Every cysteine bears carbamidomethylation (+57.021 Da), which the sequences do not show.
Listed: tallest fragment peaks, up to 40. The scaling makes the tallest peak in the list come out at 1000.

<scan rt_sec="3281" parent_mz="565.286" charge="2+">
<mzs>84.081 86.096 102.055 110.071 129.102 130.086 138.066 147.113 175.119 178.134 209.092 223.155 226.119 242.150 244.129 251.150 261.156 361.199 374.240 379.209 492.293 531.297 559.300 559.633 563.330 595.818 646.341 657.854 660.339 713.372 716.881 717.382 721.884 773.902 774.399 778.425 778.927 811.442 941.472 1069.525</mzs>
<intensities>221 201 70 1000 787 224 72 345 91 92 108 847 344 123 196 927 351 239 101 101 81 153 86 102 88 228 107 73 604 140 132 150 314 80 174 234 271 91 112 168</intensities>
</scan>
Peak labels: y1 +K (147.113), y1-H2O (129.102), y1-NH3 (130.086), immonium K-NH3 (84.081), immonium E (102.055), immonium H (110.071)
Top candidate: HQRHHTGEK
Confidence: 30%
Also possible: something unlisted - 70%
Neutral mass: 1128.557 Da

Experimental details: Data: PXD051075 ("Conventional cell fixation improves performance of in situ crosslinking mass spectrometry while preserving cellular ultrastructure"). The study covers Escherichia coli and Homo sapiens. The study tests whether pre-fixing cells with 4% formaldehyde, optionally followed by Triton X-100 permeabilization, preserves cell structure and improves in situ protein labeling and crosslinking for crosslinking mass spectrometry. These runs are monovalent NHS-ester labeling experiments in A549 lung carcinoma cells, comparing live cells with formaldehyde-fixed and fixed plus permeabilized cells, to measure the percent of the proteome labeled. Sample conditions: strain: A549; material: cells; treatment: no fixation; dose: 1 mM labeling reagent; time: 30 min labeling; medium: Ham's F-12K with 10% FBS. The protease here was trypsin. Spectra were recorded on Orbitrap Eclipse using HCD fragmentation.